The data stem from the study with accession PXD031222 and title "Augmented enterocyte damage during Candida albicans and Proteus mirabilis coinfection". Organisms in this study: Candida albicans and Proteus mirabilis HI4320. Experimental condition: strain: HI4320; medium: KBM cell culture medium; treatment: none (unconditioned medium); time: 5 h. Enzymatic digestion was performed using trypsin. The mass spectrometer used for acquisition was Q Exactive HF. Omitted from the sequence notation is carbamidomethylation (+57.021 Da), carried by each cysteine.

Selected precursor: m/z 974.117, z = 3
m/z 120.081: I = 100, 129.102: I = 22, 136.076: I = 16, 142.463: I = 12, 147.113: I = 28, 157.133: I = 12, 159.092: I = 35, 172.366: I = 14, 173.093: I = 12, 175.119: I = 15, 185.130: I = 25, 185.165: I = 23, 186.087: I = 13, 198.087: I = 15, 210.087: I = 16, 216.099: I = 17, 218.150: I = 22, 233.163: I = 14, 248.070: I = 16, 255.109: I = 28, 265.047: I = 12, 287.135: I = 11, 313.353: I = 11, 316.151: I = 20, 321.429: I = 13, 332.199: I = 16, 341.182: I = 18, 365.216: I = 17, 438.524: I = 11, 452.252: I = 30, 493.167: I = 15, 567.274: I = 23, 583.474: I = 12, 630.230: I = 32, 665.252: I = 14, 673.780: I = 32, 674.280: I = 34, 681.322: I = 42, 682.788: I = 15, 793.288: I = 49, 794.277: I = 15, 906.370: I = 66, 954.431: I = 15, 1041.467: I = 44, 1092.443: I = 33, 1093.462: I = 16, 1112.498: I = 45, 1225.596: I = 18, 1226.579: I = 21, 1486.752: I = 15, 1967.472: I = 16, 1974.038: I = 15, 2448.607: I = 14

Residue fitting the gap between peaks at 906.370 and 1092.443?
The distance between the peaks is 186.073, which fits the residue mass of tryptophan (W), 186.079.

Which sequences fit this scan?
(pyro)-QDHEHYLWGNTAFLLASCINDSFAK [99%]

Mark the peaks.
* 147.11 = y1
* 218.15 = y2
* 365.22 = y3
* 452.25 = y4
* 567.27 = y5
* 681.32 = y6
* 954.43 = y8
* 1041.47 = y9
* 1112.50 = y10
* 1225.60 = y11
* 493.17 = b4
* 630.23 = b5
* 793.29 = b6
* 906.37 = b7
* 1092.44 = b8
* 682.79 = b11++
* 129.10 = y1-H2O
* 673.78 = b11-H2O++
* 674.28 = b11-NH3++
* 157.13 = internal LA-CO
* 173.09 = internal TA
* 185.13 = internal LA
* 198.09 = internal NT-H2O
* 216.10 = internal NT
* 248.07 = internal SC
* 287.14 = internal NTA
* 332.20 = internal AFL
* 120.08 = immonium F
* 136.08 = immonium Y
* 159.09 = immonium W